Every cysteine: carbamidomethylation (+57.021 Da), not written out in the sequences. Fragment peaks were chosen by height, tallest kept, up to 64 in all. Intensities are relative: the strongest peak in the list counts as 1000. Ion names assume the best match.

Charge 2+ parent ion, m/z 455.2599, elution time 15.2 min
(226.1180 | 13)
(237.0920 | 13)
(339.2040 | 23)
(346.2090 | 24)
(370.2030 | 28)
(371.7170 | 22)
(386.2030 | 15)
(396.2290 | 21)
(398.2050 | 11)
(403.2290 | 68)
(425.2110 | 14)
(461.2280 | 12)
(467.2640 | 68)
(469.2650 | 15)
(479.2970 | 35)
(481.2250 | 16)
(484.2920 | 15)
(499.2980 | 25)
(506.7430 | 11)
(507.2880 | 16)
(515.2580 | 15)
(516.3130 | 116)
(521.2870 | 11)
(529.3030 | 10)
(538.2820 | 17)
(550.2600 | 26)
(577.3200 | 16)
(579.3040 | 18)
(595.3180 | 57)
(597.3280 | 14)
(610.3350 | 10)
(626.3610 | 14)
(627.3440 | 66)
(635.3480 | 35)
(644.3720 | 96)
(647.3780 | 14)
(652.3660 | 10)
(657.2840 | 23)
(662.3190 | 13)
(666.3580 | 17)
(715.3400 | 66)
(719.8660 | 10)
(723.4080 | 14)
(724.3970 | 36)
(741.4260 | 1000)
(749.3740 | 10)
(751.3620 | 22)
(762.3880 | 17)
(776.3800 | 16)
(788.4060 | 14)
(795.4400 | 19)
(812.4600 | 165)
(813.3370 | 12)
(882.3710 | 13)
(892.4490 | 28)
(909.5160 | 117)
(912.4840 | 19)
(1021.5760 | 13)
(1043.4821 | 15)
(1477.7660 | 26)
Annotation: 346.21 y3 +AQK; 403.23 y4 +G; 516.31 y5 +L; 644.37 y6 +Q; 741.43 y7 +P; 812.46 y8 +A; 507.29 b5; 635.35 b7 +GA; 386.20 y4-17; 627.34 y6-17; 724.40 y7-17; 795.44 y8-17; 479.30 a5; 909.52 p; 226.12 int PQ; 339.20 int PQL; 467.26 int PQLGA; 595.32 int PQLGAQ
Candidates, best first:
  PAPQLGAQK (very strong)
Molecular formula: C40H68N12O12
Calculated mass: 908.5080 Da
Error: -3.0 ppm
Bonds covered: 7 of 8
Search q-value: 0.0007
Precursor neutral mass: 908.505 Da
Cleavage: one end was not made by the enzyme
Order taken from the database: Q8-K9

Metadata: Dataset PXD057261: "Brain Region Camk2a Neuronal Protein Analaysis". The sample under study is from Mus musculus. The protease used was trypsin. Tandem mass spectra were obtained on timsTOF Pro.